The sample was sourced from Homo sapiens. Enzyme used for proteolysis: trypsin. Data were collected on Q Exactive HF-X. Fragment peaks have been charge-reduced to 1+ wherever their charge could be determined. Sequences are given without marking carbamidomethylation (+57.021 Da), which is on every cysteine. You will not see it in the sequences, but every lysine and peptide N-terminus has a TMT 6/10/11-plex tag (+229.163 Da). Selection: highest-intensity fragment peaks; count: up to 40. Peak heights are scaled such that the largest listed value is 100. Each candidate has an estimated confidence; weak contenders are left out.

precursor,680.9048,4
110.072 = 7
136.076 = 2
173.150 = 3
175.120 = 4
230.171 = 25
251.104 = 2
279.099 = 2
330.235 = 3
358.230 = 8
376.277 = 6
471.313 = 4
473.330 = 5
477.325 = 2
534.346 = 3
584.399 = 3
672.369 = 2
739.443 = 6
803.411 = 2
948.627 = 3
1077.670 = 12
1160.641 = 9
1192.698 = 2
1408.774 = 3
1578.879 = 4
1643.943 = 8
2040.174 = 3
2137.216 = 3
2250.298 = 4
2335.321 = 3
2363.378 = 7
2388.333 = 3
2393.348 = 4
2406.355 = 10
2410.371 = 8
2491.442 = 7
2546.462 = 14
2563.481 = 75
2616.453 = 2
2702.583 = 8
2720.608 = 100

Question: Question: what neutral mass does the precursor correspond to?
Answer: (m/z − 1.00728) × 4 = 2719.590 Da.

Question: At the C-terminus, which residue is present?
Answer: Lysine [K].

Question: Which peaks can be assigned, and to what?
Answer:
* 230.171 = whole tag
* 330.235 = a(1)
* 358.230 = b(1)
* 376.277 = y(1)
* 471.313 = b(2)
* 477.325 = y(2)
* 584.399 = b(3)
* 948.627 = y(4)
* 1077.670 = y(5)
* 1192.698 = y(6)
* 1408.774 = y(8)
* 1578.879 = y(10)
* 1643.943 = b(11)
* 2137.216 = y(13)
* 2250.298 = y(14)
* 2363.378 = y(15)
* 2720.608 = prec

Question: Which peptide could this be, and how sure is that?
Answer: QILSNKGLSEDEKNTK - confident

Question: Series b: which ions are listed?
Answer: b1, b2, b3 and b11.

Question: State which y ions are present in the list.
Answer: y1, y2, y4, y5, y6, y8, y10, y13, y14 and y15.